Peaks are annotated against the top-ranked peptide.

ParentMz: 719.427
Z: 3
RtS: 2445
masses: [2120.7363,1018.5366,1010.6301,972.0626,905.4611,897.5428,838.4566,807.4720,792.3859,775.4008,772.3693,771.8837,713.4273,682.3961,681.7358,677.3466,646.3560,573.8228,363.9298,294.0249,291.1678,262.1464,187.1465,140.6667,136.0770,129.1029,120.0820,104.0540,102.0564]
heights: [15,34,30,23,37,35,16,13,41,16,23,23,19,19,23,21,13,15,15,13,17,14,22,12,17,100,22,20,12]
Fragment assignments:
ion	m/z
y3+	291.1678
y7+	677.3466
y8+	792.3859
y9+	905.4611
y10+	1018.5366
y11++	573.8228
y20+++	681.7358
b7+	713.4273
b9+	897.5428
b10+	1010.6301
y1-H2O+	129.1029
a2+	187.1465
imm(E)	102.0564
Proposed sequence: LTADKLAALIKLIDSGEISGK [strong]
Mods: none
Chemical formula: C96H170N24O31
Share of listed intensity explained: 60%
Backbone bonds with an ion: 9 of 20
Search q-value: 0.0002
Residues whose order the peaks leave open: T2-A7, A8-L9, S15-I18, S19-K21

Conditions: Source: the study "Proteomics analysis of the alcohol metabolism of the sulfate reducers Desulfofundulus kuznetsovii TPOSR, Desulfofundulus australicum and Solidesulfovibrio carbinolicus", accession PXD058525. Conditions of this sample: material: cells; genotype: wild type; treatment: electron donor: ethanol; dose: 20 mM; medium: sulfate basal medium with cobalt and vitamin B12; time: mid-exponential phase. Cleaved with trypsin. Spectra were recorded on Orbitrap Exploris 480 using HCD fragmentation.